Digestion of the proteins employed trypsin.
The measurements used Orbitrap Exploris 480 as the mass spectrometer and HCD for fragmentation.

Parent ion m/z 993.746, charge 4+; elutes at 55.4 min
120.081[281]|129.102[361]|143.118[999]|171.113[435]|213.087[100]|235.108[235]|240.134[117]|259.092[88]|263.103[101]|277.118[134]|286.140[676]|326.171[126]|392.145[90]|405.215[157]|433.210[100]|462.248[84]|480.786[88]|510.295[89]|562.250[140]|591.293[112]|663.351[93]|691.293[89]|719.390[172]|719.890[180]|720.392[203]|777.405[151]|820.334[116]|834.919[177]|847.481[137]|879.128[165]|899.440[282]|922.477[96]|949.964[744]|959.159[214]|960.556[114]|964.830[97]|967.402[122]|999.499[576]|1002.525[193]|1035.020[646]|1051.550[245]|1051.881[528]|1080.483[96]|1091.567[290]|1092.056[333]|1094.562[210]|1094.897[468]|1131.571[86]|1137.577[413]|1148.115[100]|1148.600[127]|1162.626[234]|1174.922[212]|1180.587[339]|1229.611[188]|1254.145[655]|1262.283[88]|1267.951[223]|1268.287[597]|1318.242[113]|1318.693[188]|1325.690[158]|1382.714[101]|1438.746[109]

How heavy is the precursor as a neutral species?
Subtract 1.00728 from the m/z and multiply the result by 4: 3970.955 Da.

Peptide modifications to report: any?
Modifications to report: none.

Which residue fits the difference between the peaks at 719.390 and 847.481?
Observed difference: 128.091. Matching residue: lysine (K). Residue mass: 128.095.

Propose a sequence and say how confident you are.
GLDFEEEFLQEKPDILAVTEDDLYSDIKKELCAR (confidence 99%)

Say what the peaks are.
y4 (462.248), y5 (591.293), y6 (719.390), y7 (847.481), y8 (960.556), y8++ (480.786), y10 (1162.626), y11 (1325.690), y11++ (663.351), y12++ (719.890), y13++ (777.405), y14++ (834.919), y15++ (899.440), y16++ (949.964), y17++ (999.499), y18++ (1035.020), y19++ (1091.567), y20++ (1148.115), y22++ (1254.145), y23+++ (879.128), y24++ (1382.714), y25+++ (964.830), y26+++ (1002.525), y27+++ (1051.550), y28+++ (1094.562), y29+++ (1137.577), y30+++ (1180.587), y31+++ (1229.611), y32+++ (1267.951), b2 (171.113), b3 (286.140), b4 (433.210), b5 (562.250), b6 (691.293), b7 (820.334), b8 (967.402), b9 (1080.483), a2 (143.118), a4 (405.215), PD internal (213.087), DF-CO internal (235.108), EE internal (259.092), DF internal (263.103), FE internal (277.118), PDI internal (326.171), DFE internal (392.145), PDILA internal (510.295), F immonium (120.081), y12++ isotope (720.392), y27+++ isotope (1051.881), y28+++ isotope (1094.897), y32+++ isotope (1268.287)

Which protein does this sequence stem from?
Cytidyltransferase-related domain protein (Amuc_1591, B2ULM4), residues 78 to 111.

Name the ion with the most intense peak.
The ion observed at m/z 143.118 is a2. It represents the first 2 residues (GL), charge 1+, minus CO.

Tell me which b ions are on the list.
b2, b3, b4, b5, b6, b7, b8 and b9.